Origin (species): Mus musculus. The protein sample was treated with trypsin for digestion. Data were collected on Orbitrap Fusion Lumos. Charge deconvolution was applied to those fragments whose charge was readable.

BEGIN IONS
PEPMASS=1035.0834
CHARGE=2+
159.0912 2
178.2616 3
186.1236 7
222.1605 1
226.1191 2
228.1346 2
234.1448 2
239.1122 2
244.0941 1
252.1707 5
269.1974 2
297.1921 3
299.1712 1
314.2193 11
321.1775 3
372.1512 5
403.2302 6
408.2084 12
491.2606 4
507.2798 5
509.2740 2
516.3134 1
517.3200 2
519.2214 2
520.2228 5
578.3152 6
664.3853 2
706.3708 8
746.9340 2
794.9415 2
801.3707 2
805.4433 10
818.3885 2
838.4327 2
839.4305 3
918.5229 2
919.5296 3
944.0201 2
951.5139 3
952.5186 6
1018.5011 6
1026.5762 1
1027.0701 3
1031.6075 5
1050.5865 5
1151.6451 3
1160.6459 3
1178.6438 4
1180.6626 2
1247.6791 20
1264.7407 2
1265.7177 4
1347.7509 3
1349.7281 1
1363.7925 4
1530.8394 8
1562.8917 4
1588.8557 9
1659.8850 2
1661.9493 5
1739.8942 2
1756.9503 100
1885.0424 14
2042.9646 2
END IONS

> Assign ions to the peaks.
y2 = 234.14 | y3 = 321.18 | y4 = 408.21 | y5 = 507.28 | y6 = 578.32 | y7 = 706.37 | y8 = 805.44 | y9 = 918.52 | y10 = 1031.61 | y10++ = 516.31 | y11 = 1160.65 | y12 = 1247.68 | y15 = 1530.84 | b1 = 186.12 | b2 = 314.22 | b11 = 1151.65 | b12 = 1264.74 | b13 = 1363.79 | b15 = 1562.89 | b16 = 1661.95 | b2-NH3 = 297.19 | prec-NH3++ = 1026.58 | int. PAG = 226.12 | int. VQA = 299.17 | int. PAGPSV = 509.27 | prec-NH3++ iso1 = 1027.07

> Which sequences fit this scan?
1. (cam)-KKPAGPSVSELIVQAVSSSK - 0.90

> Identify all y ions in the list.
y2, y3, y4, y5, y6, y7, y8, y9, y10, y11, y12 and y15.

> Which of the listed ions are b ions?
b1, b2, b11, b12, b13, b15 and b16.